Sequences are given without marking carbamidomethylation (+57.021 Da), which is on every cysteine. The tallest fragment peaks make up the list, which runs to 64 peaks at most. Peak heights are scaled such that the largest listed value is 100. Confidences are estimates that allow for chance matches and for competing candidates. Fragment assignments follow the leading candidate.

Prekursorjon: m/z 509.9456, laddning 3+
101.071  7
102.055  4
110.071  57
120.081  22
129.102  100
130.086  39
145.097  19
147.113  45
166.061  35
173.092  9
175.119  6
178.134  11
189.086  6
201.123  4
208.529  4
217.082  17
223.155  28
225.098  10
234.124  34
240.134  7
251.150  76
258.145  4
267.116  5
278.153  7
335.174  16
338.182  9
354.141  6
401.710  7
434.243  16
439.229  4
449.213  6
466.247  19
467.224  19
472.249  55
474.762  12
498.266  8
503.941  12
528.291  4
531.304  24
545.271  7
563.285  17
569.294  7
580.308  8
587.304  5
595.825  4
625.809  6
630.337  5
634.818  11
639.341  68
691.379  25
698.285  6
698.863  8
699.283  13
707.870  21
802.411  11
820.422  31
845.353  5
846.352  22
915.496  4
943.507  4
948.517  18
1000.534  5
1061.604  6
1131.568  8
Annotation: y1-H2O 129.102; b2 251.150; y11++ 639.341; imm H 110.071; y12+++ 472.249; y1 147.113; y1-NH3 130.086; y7 820.422; a2 223.155; y6 691.379; y9++ 531.304; y12++ 707.870; b4 467.224; y8-NH3++ 466.247; y8 948.517; y5 563.285; int SE 217.082; y4 434.243; y3 335.174; prec-H2O+++ 503.941; y8++ 474.762; y7-H2O 802.411; int HS 225.098; b3 338.182; y12-H2O++ 698.863; b5 580.308; y5-H2O 545.271; y2 278.153; int KE-H2O 240.134; y7-H2O++ 401.710; int SE-CO 189.086; y9 1061.604; int HSE 354.141; b4-H2O 449.213; y11-H2O++ 630.337; y10++ 595.825; imm E 102.055; int KE 258.145; a4 439.229
Proposed peptides:
  LHSEIKEKEVGMK (99%)
Modifications: none
Precursor error: +1.5 ppm
Share of listed intensity explained: 76%
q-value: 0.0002
Measured neutral mass: 1526.815 Da

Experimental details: Sample source (organism): Homo sapiens. Experimental condition: material: right atrium biopsy; clinical group: mitral valve regurgitation; fraction: 11. Protein cleavage by trypsin. Note that the data were acquired on Q Exactive with HCD fragmentation.